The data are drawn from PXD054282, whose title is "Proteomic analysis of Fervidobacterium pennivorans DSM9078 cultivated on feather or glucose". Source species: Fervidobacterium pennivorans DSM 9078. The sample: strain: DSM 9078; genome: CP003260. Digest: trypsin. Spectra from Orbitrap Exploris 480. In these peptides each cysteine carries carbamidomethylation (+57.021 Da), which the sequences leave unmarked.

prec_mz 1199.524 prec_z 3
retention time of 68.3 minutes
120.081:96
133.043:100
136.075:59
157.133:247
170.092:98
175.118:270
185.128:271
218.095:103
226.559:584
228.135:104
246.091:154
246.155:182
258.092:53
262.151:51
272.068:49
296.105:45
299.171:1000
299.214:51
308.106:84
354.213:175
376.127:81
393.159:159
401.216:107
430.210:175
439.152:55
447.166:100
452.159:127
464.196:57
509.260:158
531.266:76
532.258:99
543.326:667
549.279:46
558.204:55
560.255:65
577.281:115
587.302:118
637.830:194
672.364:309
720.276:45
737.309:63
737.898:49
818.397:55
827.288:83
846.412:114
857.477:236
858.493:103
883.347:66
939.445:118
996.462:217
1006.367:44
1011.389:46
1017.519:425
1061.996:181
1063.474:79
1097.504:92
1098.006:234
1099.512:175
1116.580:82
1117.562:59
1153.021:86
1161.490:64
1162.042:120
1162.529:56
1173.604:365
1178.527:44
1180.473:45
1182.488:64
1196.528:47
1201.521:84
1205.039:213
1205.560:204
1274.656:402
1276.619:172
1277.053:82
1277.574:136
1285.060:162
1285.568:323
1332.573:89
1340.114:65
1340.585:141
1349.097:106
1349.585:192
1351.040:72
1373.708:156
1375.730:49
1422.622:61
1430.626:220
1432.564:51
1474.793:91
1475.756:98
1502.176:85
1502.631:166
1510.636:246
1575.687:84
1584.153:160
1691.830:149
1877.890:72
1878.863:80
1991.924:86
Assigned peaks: 175.118 [y1 +R] | 246.155 [y2 +A] | 543.326 [y5 +PTV] | 672.364 [y6 +E] | 857.477 [y8 +GK] | 1017.519 [y9 +C] | 509.260 [y9^2] | 1116.580 [y10 +V] | 1173.604 [y11 +G] | 587.302 [y11^2] | 1274.656 [y12 +T] | 637.830 [y12^2] | 1373.708 [y13 +V] | 737.898 [y14^2 +T] | 1691.830 [y16 +GC] | 846.412 [y16^2] | 1877.890 [y18 +GE] | 939.445 [y18^2] | 1991.924 [y19 +N] | 996.462 [y19^2] | 1061.996 [y20^2 +M] | 1097.504 [y21^2 +A] | 1205.039 [y23^2 +SQ] | 1285.060 [y24^2 +C] | 1349.097 [y25^2 +Q] | 1430.626 [y26^2 +Y] | 1510.636 [y27^2 +C] | 1584.153 [y28^2 +F] | 185.128 [b2 +AL] | 299.171 [b3 +N] | 430.210 [b4 +M] | 577.281 [b5 +F] | 737.309 [b6 +C] | 1153.021 [y22-NH3^2] | 1196.528 [y23-NH3^2] | 1340.585 [y25-NH3^2] | 1575.687 [y28-NH3^2] | 560.255 [b5-NH3] | 720.276 [b6-NH3] | 883.347 [b7-NH3] | 1011.389 [b8-NH3] | 157.133 [a2] | 218.095 [internal NM-CO] | 228.135 [internal LN] | 246.091 [internal NM] | 308.106 [internal FC] | 376.127 [internal QCS] | 393.159 [internal NMF] | 447.166 [internal CSQA] | 452.159 [internal CYQ] | 120.081 [Imm-F] | 133.043 [Imm-C(cam)] | 136.075 [Imm-Y] | 1098.006 [y21^2 isotope] | 1285.568 [y24^2 isotope]
Likeliest peptide: ALNMFCYQCSQAMNGEGCTVTGVCGKEPTVAR
Assignment confidence: very high, 99%
Not ruled out: n/a
Modifications: only the fixed ones
Calculated mass: 3595.5445 Da
Bond coverage: 24 of 31
Protein's organism: Fervidobacterium pennivorans
Neutral mass: 3595.550 Da